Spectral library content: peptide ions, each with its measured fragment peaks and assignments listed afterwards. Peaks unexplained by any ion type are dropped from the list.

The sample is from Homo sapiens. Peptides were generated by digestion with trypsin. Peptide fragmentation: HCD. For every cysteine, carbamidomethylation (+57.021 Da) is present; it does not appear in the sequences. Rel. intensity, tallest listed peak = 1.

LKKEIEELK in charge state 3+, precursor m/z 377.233
- 129.102 -- 1.000 (y1-H2O)
- 130.086 -- 0.263 (y1-NH3)
- 147.113 -- 0.458 (y1)
- 250.164 -- 0.041 (b4(2+))
- 260.196 -- 0.499 (y2)
- 371.229 -- 0.240 (b6(2+))
- 389.239 -- 0.061 (y3)
- 435.750 -- 0.074 (b7(2+))
- 444.753 -- 0.160 (y7(2+))
- 499.323 -- 0.131 (b4)
- 499.800 -- 0.040 (y8-H2O(2+))
- 508.801 -- 0.561 (y8(2+))
- 518.282 -- 0.175 (y4)
- 631.367 -- 0.070 (y5)
- 742.392 -- 0.045 (y6-H2O)
- 760.410 -- 0.181 (y6)
- 870.489 -- 0.140 (b7)
- 888.503 -- 0.209 (y7)
Match confidence: confident

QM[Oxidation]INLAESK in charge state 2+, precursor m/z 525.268
- 102.054 -- 0.088 (Imm-E)
- 129.102 -- 1.000 (y1-H2O)
- 130.086 -- 0.203 (y1-NH3)
- 147.112 -- 0.473 (y1)
- 216.132 -- 0.102 (y2-H2O)
- 228.133 -- 0.209 (internal-IN)
- 234.144 -- 0.999 (y2)
- 259.074 -- 0.867 (b2-NH3)
- 276.099 -- 0.158 (b2)
- 341.215 -- 0.076 (internal-INL)
- 345.175 -- 0.218 (y3-H2O)
- 363.187 -- 0.308 (y3)
- 434.223 -- 0.469 (y4)
- 485.220 -- 0.111 (b4-H2O)
- 486.198 -- 0.136 (b4-NH3)
- 516.262 -- 0.714 (p-H2O(2+))
- 547.310 -- 0.308 (y5)
- 598.304 -- 0.117 (b5-H2O)
- 599.286 -- 0.118 (b5-NH3)
- 644.320 -- 0.102 (y6-NH3)
- 661.349 -- 0.681 (y6)
- 669.334 -- 0.132 (b6-H2O)
- 774.434 -- 0.784 (y7)
- 798.378 -- 0.140 (b7-H2O)
- 885.405 -- 0.085 (b8-H2O)
Match confidence: confident